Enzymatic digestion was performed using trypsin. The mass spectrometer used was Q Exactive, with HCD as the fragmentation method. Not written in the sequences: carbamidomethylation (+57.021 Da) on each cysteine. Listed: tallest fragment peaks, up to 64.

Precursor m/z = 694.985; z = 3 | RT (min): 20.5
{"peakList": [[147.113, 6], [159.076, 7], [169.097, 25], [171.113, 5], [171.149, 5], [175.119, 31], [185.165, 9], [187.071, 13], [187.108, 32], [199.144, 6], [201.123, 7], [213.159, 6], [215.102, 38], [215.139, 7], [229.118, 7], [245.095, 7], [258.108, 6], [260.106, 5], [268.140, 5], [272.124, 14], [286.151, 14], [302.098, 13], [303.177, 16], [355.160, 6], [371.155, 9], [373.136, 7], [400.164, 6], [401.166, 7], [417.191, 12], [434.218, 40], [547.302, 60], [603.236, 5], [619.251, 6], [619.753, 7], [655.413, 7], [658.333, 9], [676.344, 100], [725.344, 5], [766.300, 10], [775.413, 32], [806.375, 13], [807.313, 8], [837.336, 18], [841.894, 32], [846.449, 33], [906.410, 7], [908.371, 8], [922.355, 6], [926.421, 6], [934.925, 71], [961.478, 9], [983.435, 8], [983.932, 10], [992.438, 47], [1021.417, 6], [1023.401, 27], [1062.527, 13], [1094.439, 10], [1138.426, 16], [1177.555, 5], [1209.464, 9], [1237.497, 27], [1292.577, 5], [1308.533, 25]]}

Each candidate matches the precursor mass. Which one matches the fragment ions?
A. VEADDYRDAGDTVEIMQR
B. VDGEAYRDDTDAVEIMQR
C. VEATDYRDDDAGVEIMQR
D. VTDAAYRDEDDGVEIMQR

B, i.e. VDGEAYRDDTDAVEIMQR. The number of matched b and y ions is 9 for A, 22 for B, 9 for C and 9 for D.

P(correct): 99%
Annotation: 159.08: internal GE-CO | 171.11: internal AV | 175.12: y1 | 187.07: internal GE | 187.11: a2 | 201.12: internal VE-CO | 215.10: b2 | 229.12: internal VE | 258.11: internal GEA | 260.11: internal MQ | 272.12: b3 | 286.15: y2-NH3 | 302.10: internal DGE | 303.18: y2 | 373.14: internal DGEA | 401.17: b4 | 417.19: y3-NH3 | 434.22: y3 | 547.30: y4 | 619.25: b11 2+ | 619.75: b11 2+ M+1 | 658.33: y5-H2O | 676.34: y5 | 775.41: y6 | 806.38: y13 2+ | 841.89: y14 2+ | 846.45: y7 | 934.93: y16 2+ | 961.48: y8 | 983.44: y17-H2O 2+ | 983.93: y17-NH3 2+ | 992.44: y17 2+ | 1021.42: b9 | 1062.53: y9 | 1177.56: y10 | 1237.50: b11 | 1292.58: y11 | 1308.53: b12